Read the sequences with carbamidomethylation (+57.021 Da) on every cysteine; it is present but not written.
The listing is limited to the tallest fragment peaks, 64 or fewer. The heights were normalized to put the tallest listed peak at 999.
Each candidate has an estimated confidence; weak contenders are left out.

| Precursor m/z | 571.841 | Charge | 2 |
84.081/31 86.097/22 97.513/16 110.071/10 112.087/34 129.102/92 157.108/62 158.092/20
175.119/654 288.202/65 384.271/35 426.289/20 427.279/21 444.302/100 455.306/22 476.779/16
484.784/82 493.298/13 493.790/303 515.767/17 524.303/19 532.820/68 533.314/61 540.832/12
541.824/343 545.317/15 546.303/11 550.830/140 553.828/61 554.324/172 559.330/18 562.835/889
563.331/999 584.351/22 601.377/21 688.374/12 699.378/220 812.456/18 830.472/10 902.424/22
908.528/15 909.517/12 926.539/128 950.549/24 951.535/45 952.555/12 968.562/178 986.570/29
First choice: GLKREDLRR - 0.99
PTMs: none
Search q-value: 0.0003
Neutral mass: 1141.667 Da
Stretches of unproven order: G1-R4
Matched peaks: 84.081: K-NH3 immonium, 86.097: L/I immonium, 112.087: R-NH3 immonium, 157.108: y1-H2O+, 158.092: y1-NH3+, 175.119: y1+, 427.279: y3-NH3+, 444.302: y3+, 455.306: b4+, 484.784: b8++, 559.330: y4+, 562.835: parent-H2O++, 563.331: parent-NH3++, 584.351: b5+, 688.374: y5+, 699.378: b6+, 812.456: b7+, 950.549: b8-H2O+, 951.535: b8-NH3+, 968.562: b8+

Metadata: The study's record names Homo sapiens and Mus musculus. Proteolysis was carried out with trypsin. Data acquired on Q Exactive.